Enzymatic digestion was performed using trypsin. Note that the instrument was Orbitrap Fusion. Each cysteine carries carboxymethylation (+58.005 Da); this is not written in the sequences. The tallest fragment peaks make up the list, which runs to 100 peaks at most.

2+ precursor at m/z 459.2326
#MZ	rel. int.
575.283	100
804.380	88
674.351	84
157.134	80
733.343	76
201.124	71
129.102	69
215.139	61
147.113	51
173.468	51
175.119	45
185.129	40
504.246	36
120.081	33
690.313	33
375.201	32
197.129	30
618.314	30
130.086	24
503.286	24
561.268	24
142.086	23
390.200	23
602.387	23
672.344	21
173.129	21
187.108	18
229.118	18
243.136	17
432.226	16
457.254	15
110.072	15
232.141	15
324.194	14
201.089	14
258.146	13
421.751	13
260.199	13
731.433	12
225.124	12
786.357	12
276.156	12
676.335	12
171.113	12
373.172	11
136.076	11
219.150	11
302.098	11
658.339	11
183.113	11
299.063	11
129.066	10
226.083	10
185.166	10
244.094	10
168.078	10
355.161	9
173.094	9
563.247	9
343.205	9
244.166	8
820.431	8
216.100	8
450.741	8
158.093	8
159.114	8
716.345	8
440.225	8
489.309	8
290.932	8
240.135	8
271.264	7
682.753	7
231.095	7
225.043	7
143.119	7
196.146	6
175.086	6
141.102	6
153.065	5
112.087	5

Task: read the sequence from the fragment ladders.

The 2+ precursor at m/z 459.2326 corresponds to a neutral mass of 916.451 Da.

We read the y series from the C-terminus, starting from water plus a proton (19.018):
y1 147.113: +128.095 = K
y2 276.156: +129.043 = E
y3 390.200: +114.044 = N
y4 503.286: +113.086 = L/I
y5 618.314: +115.028 = D
y6 733.343: +115.029 = D
y7 804.380: +71.037 = A
From the final y ion to the full peptide (MH+): 113.08 = L/I

The peptide assignment is LADDLNEK, for which the calculated mass is 916.450 Da. Telling L from I takes more than these masses.

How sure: very strong, 99%
Identified fragments: 129.102 y1-18, 130.086 y1-17, 147.113 y1, 157.134 a2, 185.129 b2, 243.136 y4-18^2+, 258.146 y2-18, 276.156 y2, 302.098 int. ADD, 373.172 y3-17, 390.200 y3, 503.286 y4, 618.314 y5, 733.343 y6, 786.357 y7-18, 804.380 y7